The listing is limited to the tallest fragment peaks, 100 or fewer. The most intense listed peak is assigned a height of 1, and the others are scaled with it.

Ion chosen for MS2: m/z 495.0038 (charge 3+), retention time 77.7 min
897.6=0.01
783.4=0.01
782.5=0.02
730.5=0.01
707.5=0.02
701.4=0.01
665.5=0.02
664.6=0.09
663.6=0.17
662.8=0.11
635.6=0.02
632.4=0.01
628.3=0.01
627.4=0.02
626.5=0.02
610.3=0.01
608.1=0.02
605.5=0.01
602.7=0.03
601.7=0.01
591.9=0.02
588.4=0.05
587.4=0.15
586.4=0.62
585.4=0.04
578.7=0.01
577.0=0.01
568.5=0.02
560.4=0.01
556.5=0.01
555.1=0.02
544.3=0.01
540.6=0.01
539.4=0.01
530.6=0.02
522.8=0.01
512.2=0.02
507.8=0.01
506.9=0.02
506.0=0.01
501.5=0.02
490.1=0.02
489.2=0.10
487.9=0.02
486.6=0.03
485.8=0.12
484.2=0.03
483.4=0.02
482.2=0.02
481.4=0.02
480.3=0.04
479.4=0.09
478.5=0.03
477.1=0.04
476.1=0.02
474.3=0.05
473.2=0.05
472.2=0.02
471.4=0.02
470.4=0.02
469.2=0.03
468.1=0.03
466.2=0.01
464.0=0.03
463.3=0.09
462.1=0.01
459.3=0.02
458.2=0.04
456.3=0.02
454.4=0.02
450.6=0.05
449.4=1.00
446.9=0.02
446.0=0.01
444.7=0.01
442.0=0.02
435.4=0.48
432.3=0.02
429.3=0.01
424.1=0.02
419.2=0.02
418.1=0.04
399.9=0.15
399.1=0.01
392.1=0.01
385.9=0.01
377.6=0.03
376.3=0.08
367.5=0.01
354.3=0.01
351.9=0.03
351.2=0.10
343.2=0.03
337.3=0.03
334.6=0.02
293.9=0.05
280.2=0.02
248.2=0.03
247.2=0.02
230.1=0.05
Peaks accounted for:
y1 +K[+229.1629]	376.3
y3 +PL	586.4
y4^2 +V	343.2
y5 +P	782.5
b2^2 +[+229.1629]-K[+229.1629]N	351.2
b3^2 +P	399.9
y5 M+1	783.4
Peptide candidates:
1) [+229.1629]-K[+229.1629]NPVPLK[+229.1629]	99%
Mods: a TMT 6/10/11-plex tag on the N-terminus, a TMT 6/10/11-plex tag on K1 and a TMT 6/10/11-plex tag on K7
Theoretical neutral mass: 1481.9902 Da
Mass error: -0.4 ppm
Share of listed intensity explained: 19%
Cleavages seen: 4 of 6
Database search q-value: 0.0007
Precursor neutral mass: 1481.990 Da
Stretches of unproven order: K1-N2, P5-L6

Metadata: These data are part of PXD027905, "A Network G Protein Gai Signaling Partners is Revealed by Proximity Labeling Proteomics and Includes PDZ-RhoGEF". In terms of species, the sample is from Homo sapiens. The enzyme used for digestion was trypsin. The peptide ions were fragmented by CID; the mass spectrometer was Orbitrap Fusion. Fragment masses are of low resolution, good to about 0.5 m/z.